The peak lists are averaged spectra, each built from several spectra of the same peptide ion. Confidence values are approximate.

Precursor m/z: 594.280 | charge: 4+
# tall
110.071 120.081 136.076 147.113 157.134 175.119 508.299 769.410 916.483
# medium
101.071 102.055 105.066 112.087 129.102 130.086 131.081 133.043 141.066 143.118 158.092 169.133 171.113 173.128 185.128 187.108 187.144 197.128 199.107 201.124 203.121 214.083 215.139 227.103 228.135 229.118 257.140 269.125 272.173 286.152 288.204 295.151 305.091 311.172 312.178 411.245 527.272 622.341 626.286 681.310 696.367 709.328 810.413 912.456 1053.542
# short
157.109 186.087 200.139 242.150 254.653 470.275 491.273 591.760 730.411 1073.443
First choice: ALERPENFC(cam)GM(ox)HFFNPVHR, almost certain, 99%
Formula: C105H152N32O28S2; Calculated monoisotopic mass: 2373.0895 Da; Intensity explained: 63%; Bonds covered: 12 of 18; Protein match: Fatty acid oxidation complex subunit alpha (fadB, P21177); Taxon: Escherichia coli; Order taken from the database: A1-L2, E3-R4, P5-E6, F8-M11
Peak annotations:
- immonium H, 110.071
- immonium F, 120.081
- a2+, 157.134
- y1+, 175.119
- y4+, 508.299
- y6+, 769.410
- y7+, 916.483
- b2+, 185.128
- y2+, 312.178
- y5+, 622.341
- b7+, 810.413
- int PE, 227.103
- int PV-CO, 169.133
- y2-NH3+, 295.151
- immonium C(cam), 133.043
- immonium E, 102.055
- int PE-CO, 199.107
- b6+, 696.367
- y8++, 527.272
- int NPV, 311.172
- y1-NH3+, 158.092
- y8+, 1053.542
- y3+, 411.245
- int ER, 286.152
- int PV, 197.128
- y6+++, 257.140
- immonium R-NH3, 112.087
- y4-NH3+, 491.273
- b4+, 470.275
- y4++, 254.653
- y1-H2O+, 157.109

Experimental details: Source species: Escherichia coli. These are HCD spectra.